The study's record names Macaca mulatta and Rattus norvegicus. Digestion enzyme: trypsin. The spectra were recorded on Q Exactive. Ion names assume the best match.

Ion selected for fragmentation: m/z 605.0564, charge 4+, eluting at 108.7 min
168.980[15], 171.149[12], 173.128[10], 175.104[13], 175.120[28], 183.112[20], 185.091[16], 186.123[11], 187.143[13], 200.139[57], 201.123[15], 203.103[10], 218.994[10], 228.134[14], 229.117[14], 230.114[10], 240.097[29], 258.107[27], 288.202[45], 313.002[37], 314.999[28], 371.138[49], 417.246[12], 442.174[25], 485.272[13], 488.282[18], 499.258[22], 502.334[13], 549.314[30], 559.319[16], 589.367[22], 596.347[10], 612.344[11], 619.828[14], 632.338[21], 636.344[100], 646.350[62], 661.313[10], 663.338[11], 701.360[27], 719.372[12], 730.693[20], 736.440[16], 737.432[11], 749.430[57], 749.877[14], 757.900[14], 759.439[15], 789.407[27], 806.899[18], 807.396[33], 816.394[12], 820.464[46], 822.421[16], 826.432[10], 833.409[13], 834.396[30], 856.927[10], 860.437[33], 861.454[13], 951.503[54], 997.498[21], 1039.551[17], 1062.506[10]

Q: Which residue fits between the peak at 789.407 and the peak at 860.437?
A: Subtraction gives 71.030, which matches the residue mass of alanine (A) (71.037).

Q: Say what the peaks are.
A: 175.12 (y1); 200.14 (a2); 228.13 (b2); 288.20 (y2); 417.25 (y3); 499.26 (y8^2); 619.83 (y10^2); 661.31 (y5); 663.34 (y16^3); 701.36 (y11^2); 730.69 (y18^3); 757.90 (y12^2); 789.41 (y6); 822.42 (y13^2); 860.44 (y7); 997.50 (y8)

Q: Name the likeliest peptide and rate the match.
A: NLSDSEKELYIQHAKEDEIR
Est. probability: 0.99
Lower-ranked matches: none close

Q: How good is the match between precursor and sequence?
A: Against the calculated m/z of 605.0540, the error is +3.9 ppm.